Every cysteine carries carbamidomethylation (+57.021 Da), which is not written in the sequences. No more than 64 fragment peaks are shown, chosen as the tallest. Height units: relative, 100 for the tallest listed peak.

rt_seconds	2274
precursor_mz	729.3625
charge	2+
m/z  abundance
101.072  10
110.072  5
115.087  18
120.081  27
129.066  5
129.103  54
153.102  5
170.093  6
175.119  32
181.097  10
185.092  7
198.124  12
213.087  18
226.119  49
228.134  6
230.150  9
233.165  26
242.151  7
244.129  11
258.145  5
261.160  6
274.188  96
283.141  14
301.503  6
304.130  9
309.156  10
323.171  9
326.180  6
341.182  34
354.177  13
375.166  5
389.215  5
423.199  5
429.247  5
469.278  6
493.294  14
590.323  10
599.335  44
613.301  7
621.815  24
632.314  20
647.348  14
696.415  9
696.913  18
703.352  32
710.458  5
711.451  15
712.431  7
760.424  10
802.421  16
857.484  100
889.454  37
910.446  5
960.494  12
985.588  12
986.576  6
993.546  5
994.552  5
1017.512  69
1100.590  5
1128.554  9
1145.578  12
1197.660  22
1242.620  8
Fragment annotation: 175.119 is y1 +R | 274.188 is y2 +V | 389.215 is y3 +D | 632.314 is y5 +GW | 703.352 is y6 +A | 802.421 is y7 +V | 889.454 is y8 +S | 960.494 is y9 +A | 1017.512 is y10 +G | 1145.578 is y11 +Q | 1242.620 is y12 +P | 621.815 is y12 2+ | 1128.554 is y11-NH3 | 613.301 is y12-NH3 2+ | 423.199 is b5-H2O | 228.134 is internal-VAG | 258.145 is internal-ASV | 283.141 is internal-PQG | 354.177 is internal-PQGA | 101.072 is Q immonium
First choice: GGTPQGASVAGWDVR
P(correct): 99%
Next best: none
Modifications: none; Formula: C62H96N20O21

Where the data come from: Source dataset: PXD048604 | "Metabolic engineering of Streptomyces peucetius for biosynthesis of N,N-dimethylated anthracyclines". Sampled organism(s): Streptomyces peucetius subsp. caesius. The peptides come from proteins digested with trypsin. Instrument: Q Exactive HF, HCD.